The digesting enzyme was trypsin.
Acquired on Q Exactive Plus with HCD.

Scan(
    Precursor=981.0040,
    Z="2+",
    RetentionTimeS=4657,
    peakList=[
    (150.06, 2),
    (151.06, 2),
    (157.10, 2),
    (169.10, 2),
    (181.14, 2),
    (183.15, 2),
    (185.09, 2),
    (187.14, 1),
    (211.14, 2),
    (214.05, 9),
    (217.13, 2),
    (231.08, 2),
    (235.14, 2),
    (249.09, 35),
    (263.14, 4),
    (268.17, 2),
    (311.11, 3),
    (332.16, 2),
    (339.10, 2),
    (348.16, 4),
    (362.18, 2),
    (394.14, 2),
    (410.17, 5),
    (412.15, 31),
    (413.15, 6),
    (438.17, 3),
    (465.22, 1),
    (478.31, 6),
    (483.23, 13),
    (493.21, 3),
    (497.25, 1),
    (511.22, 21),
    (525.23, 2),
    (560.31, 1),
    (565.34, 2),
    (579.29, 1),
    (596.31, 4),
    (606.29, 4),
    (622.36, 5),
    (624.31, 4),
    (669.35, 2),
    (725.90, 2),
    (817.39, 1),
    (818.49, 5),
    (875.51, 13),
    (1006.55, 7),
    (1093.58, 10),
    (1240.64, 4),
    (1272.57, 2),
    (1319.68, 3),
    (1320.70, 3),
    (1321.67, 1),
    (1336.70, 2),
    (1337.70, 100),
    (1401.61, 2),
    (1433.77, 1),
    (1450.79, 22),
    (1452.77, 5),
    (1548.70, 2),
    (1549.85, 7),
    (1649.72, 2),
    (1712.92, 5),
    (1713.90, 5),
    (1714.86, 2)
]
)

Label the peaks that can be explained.
* 181.14 = y(1)+
* 268.17 = y(2)+
* 478.31 = y(4)+
* 565.34 = y(5)+
* 622.36 = y(6)+
* 818.49 = y(8)+
* 875.51 = y(9)+
* 1006.55 = y(10)+
* 1093.58 = y(11)+
* 1240.64 = y(12)+
* 1337.70 = y(13)+
* 669.35 = y(13)++
* 1450.79 = y(14)+
* 725.90 = y(14)++
* 1549.85 = y(15)+
* 1712.92 = y(16)+
* 249.09 = b(2)+
* 412.15 = b(3)+
* 511.22 = b(4)+
* 624.31 = b(5)+
* 1319.68 = y(13)-H2O+
* 185.09 = b(2)-CH4SO+
* 231.08 = b(2)-H2O+
* 348.16 = b(3)-CH4SO+
* 394.14 = b(3)-H2O+
* 493.21 = b(4)-H2O+
* 560.31 = b(5)-CH4SO+
* 606.29 = b(5)-H2O+
* 483.23 = a(4)+
* 596.31 = a(5)+
* 157.10 = int(VG)
* 183.15 = int(LP-CO)
* 211.14 = int(LP)
* 235.14 = int(YV-CO)
* 263.14 = int(YV)
* 311.11 = int(M[+15.9949]Y)
* 332.16 = int(PFS)
* 410.17 = int(M[+15.9949]YV)
* 1320.70 = y(13)-H2O+ 13C

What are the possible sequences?
TM[+15.9949]YVLPFSMGPVGSPLSR[+6.0201]
Confidence: confident, 99%

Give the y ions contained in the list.
y1, y2, y4, y5, y6, y8, y9, y10, y11, y12, y13, y14, y15 and y16.

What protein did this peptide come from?
Phosphoenolpyruvate carboxykinase [GTP], mitochondrial (PCK2, Q16822), residues 156 to 173.